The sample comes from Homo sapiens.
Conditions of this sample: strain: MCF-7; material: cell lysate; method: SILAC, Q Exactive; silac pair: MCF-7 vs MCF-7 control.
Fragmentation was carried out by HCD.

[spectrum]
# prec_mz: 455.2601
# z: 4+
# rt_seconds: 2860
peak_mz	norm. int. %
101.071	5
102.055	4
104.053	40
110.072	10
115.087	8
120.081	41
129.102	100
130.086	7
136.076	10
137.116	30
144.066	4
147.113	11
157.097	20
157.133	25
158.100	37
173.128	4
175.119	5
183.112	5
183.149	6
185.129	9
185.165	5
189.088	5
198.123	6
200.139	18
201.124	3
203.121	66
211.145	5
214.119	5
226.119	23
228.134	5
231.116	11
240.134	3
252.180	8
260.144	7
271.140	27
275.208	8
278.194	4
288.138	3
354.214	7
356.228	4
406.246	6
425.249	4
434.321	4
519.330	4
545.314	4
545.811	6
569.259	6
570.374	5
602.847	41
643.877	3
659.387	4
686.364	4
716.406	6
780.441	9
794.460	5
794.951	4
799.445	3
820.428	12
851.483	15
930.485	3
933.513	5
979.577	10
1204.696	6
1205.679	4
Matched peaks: {"147.113": "y1", "275.208": "y2", "406.246": "y3", "519.330": "y4", "780.441": "y7", "851.483": "y8", "979.577": "y9", "1204.696": "y11", "602.847": "y11++", "659.387": "y12++", "716.406": "y13++", "794.460": "y15++", "231.116": "b2", "288.138": "b3", "129.102": "y1-H2O", "130.086": "y1-NH3", "545.811": "y10-NH3++", "203.121": "a2", "260.144": "a3", "271.140": "internal GVN", "354.214": "internal PQK", "425.249": "internal PQKA", "101.071": "Imm-Q", "104.053": "Imm-M", "120.081": "Imm-F"}
Assignment: MVGVNLPQKAGGFLMKK (confident, 99%)
Elemental formula: C82H140N22O20S2
Theoretical neutral mass: 1817.0056 Da
Explained intensity: 58%
From protein: Phosphoglycerate kinase 1 (PGK1, P00558)
Protein's organism: Homo sapiens
Measured neutral mass: 1817.011 Da